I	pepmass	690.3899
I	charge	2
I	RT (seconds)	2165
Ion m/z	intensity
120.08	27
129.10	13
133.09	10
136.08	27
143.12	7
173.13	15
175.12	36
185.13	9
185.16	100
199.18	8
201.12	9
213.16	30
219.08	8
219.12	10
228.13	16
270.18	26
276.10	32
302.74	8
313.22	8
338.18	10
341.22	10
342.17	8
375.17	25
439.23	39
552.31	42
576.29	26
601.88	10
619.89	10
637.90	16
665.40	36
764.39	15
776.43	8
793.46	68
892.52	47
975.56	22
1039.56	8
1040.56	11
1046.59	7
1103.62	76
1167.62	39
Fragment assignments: 136.08 -> immonium Y, 175.12 -> y1, 185.16 -> a2, 213.16 -> b2, 219.08 -> internal-AM[+15.9949], 228.13 -> internal-VQ, 270.18 -> b3, 276.10 -> internal-GAM[+15.9949], 313.22 -> a4, 338.18 -> y2, 341.22 -> b4, 375.17 -> internal-M[+15.9949]VQ, 439.23 -> y3, 552.31 -> y4, 665.40 -> y5, 776.43 -> y6-17, 793.46 -> y6, 892.52 -> y7, 975.56 -> y8-64, 1039.56 -> y8, 1103.62 -> y10-64, 1167.62 -> y10
Peptide call: IVGAM[+15.9949]VQIITYR
Chance of being right: 0.99
Elemental formula: C62H106N16O17S; Theoretical neutral mass: 1378.7643 Da; Error: +0.7 ppm; Matched intensity: 77%; Backbone bonds with an ion: 10 of 11; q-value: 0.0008; Protein match: Myeloperoxidase (MPO, P05164); Observed mass: 1378.765 Da

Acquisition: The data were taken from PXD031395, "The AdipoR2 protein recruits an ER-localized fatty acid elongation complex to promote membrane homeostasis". Species in the dataset: Caenorhabditis elegans and Homo sapiens. Sample details: strain: HEK293; material: cells; extract: anti-HA immunoprecipitate; method: Q Exactive HF, HCD. Digestion: trypsin. Fragmentation type: HCD.